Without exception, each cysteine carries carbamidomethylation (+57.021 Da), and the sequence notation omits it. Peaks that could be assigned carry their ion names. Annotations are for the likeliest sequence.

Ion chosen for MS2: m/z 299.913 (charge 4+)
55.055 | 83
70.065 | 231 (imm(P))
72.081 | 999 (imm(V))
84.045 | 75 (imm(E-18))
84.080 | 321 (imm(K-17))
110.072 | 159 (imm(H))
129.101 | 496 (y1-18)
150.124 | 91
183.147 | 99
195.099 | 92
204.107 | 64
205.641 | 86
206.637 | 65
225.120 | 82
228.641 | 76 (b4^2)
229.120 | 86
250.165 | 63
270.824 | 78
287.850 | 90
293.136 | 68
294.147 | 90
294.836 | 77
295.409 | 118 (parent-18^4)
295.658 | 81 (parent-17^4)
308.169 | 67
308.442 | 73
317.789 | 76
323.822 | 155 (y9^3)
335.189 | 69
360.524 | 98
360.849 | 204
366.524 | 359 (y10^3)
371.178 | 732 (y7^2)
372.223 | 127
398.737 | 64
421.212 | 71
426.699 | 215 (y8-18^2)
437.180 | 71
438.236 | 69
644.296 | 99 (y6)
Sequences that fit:
1. VKVEPSHDASK (confidence 85%)
PTMs: none | Elemental formula: C51H85N15O18 | Calculated mass: 1195.6197 Da | Cleavages seen: 4 of 10 | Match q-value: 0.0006 | Protein: Filamin-A (FLNA, P21333) | Protein positions: 864-874 | Species: Homo sapiens | Neutral mass: 1195.623 Da

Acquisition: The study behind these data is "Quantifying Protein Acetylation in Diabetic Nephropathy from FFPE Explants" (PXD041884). The sample analysed here came from Homo sapiens. Digestion was done with trypsin. Precursors were fragmented using CID; instrument: 6550 iFunnel Q-TOF LC/MS.